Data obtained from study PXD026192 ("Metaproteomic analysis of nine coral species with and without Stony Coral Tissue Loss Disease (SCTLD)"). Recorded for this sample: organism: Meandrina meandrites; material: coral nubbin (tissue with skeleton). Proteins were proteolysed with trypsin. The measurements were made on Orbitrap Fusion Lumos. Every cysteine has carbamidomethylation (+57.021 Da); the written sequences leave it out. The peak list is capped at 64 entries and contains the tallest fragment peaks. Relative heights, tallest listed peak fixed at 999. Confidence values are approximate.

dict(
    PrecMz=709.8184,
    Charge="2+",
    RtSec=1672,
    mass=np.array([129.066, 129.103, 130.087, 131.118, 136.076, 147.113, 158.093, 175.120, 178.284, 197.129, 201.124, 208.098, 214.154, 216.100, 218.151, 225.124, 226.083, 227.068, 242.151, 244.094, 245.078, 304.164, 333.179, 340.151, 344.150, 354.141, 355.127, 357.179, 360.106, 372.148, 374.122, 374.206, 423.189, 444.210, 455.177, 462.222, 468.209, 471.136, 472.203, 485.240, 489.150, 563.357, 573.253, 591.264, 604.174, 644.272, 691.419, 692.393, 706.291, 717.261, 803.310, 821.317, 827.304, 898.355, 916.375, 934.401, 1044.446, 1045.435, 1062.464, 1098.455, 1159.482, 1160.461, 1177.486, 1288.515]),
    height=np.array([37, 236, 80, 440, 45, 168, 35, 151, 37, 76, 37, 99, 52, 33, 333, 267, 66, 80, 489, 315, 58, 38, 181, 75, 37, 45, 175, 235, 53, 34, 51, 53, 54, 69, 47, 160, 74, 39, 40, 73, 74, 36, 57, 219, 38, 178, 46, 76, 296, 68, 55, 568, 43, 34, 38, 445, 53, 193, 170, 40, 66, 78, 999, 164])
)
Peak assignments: 147.113: y1, 218.151: y2, 333.179: y3, 462.222: y4, 591.264: y5, 706.291: y6, 821.317: y7, 934.401: y8, 1062.464: y9, 1177.486: y10, 242.151: b2, 357.179: b3, 485.240: b4, 129.103: y1-H2O, 130.087: y1-NH3, 201.124: y2-NH3, 444.210: y4-H2O, 573.253: y5-H2O, 803.310: y7-H2O, 1044.446: y9-H2O, 1045.435: y9-NH3, 1159.482: y10-H2O, 1160.461: y10-NH3, 1288.515: y11-NH3, 644.272: y11-H2O²⁺, 225.124: b2-NH3, 340.151: b3-NH3, 468.209: b4-NH3, 214.154: a2, 216.100: internal-QD-CO, 227.068: internal-DE-H2O, 244.094: internal-QD, 245.078: internal-DE, 360.106: internal-DDE, 374.122: internal-DEE, 472.203: internal-DQLD, 489.150: internal-DDEE
Top hit: LQDQLDDEEDAK - 99%
Modifications: none
Bond coverage: 10 of 11
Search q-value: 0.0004
Observed mass: 1417.622 Da
Residues whose order the peaks leave open: L1-Q2